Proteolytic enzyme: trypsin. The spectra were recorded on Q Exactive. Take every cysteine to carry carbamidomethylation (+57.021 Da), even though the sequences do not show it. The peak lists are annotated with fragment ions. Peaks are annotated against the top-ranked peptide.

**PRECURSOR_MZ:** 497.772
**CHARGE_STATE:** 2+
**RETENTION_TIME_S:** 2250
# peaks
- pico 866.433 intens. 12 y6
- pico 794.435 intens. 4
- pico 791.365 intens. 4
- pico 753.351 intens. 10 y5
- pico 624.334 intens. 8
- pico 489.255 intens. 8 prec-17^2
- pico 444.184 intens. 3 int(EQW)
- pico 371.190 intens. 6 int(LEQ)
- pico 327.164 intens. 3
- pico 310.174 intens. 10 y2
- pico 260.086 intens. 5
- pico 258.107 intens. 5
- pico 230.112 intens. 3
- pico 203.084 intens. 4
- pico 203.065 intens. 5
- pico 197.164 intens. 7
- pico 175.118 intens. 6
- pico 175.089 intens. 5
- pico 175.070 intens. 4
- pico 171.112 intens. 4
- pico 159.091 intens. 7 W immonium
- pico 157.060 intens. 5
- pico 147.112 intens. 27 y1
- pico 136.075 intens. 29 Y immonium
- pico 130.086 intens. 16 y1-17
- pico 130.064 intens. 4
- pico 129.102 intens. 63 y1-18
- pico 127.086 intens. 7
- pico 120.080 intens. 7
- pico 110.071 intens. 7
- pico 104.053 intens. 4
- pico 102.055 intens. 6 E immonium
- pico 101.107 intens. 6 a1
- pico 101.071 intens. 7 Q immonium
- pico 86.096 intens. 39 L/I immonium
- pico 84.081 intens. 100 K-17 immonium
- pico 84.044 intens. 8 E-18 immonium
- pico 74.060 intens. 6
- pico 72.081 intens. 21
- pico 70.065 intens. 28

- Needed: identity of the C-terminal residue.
  Lysine, K.

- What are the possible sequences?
  KLEQWYK, probability 98%

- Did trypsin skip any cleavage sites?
  1: after K1.

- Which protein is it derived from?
  Glucose-6-phosphate isomerase (GPI, A0A671TJT3), residues 37 to 43.

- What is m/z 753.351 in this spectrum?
  m/z 753.351 is assigned as y5, that is, the last 5 residues (EQWYK), charge 1+.

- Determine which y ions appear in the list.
  y1, y2, y5 and y6.